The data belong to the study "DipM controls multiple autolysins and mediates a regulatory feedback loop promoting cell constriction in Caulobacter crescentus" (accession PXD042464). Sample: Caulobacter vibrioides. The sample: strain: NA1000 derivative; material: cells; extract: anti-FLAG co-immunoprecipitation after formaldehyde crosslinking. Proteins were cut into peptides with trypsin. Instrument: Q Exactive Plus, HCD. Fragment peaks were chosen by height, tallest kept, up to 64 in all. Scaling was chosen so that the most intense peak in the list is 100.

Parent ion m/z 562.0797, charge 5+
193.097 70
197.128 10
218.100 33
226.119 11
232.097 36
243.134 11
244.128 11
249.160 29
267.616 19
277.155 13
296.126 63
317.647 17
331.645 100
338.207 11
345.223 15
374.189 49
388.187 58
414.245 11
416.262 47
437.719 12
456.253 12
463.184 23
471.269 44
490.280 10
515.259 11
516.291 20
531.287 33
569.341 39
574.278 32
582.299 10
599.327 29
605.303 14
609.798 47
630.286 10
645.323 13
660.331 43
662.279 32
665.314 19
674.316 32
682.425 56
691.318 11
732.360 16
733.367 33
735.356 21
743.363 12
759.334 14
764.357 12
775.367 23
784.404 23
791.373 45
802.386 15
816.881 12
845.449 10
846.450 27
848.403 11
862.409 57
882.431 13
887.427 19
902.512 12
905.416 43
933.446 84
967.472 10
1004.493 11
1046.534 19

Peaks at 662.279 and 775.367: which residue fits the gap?
Observed difference: 113.088. Matching residue: leucine or isoleucine (L/I). Residue mass: 113.084.

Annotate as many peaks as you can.
  232.097 b4++
  244.128 int DK
  267.616 b5++
  296.126 b6++
  331.645 b7++
  345.223 y3
  388.187 b8++
  416.262 y4
  437.719 b9++
  463.184 b4
  515.259 y10-NH3++
  531.287 y5
  645.323 y12++
  660.331 y6
  662.279 b7
  775.367 b8
  791.373 y7
  802.386 y16++
  816.881 b18++
  862.409 y8
  933.446 y9
  1046.534 y10

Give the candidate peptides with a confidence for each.
HMGHAGAIVSGGKGGAEDKIAAMEDAGIR
Estimated confidence: 0.99

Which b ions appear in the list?
b4, b5, b6, b7, b8, b9 and b18.

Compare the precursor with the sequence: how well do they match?
The computed m/z is 562.0803; the error is therefore -1.0 ppm.